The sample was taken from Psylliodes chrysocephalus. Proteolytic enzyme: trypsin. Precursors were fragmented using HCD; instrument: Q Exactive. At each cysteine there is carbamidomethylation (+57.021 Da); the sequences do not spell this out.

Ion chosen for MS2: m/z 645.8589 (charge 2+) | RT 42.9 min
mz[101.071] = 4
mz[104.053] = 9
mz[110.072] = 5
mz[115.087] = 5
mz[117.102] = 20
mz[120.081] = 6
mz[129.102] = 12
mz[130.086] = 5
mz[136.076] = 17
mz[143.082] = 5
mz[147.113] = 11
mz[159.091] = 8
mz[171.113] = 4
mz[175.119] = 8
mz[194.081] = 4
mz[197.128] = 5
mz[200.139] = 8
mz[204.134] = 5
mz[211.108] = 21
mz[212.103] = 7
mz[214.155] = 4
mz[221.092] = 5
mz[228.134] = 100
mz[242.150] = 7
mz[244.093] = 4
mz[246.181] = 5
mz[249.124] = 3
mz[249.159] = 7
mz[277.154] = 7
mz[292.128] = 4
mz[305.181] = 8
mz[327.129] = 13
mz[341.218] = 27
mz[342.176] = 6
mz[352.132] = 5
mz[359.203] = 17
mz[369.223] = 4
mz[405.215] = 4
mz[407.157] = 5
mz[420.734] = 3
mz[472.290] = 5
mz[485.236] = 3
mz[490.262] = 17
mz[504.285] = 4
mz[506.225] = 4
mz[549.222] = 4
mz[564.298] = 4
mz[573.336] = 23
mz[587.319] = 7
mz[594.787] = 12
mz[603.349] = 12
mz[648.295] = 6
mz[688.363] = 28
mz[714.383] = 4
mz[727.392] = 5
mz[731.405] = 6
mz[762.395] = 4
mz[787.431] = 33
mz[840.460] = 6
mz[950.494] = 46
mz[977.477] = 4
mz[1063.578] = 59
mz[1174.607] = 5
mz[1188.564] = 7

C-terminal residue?
Arginine (R).

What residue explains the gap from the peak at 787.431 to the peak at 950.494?
It works out to 163.063, which fits tyrosine (Y) (residue mass 163.063).

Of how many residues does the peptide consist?
Number of residues: 11.

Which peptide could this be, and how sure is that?
1. VQLYVDTLPSR - 99%

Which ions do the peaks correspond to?
m/z 175.12: y1
m/z 359.20: y3
m/z 472.29: y4
m/z 573.34: y5
m/z 688.36: y6
m/z 787.43: y7
m/z 950.49: y8
m/z 1063.58: y9
m/z 228.13: b2
m/z 341.22: b3
m/z 504.29: b4
m/z 603.35: b5
m/z 342.18: y3-NH3
m/z 1174.61: y10-NH3
m/z 587.32: y10-H2O²⁺
m/z 211.11: b2-NH3
m/z 200.14: a2
m/z 249.16: internal LY-CO
m/z 277.15: internal LY
m/z 405.22: internal QLY
m/z 101.07: Q immonium
m/z 136.08: Y immonium
Probably co-isolated: AAVDAGYVPNDMQIGQTGK, charge 3, m/z 645.65; its peaks: b2 143.08, y1 147.11, y2 204.13, b3 242.15, y3 305.18, b6 485.24, y5 490.26, b7 648.30, y7 731.41, y9 977.48, y11 1188.56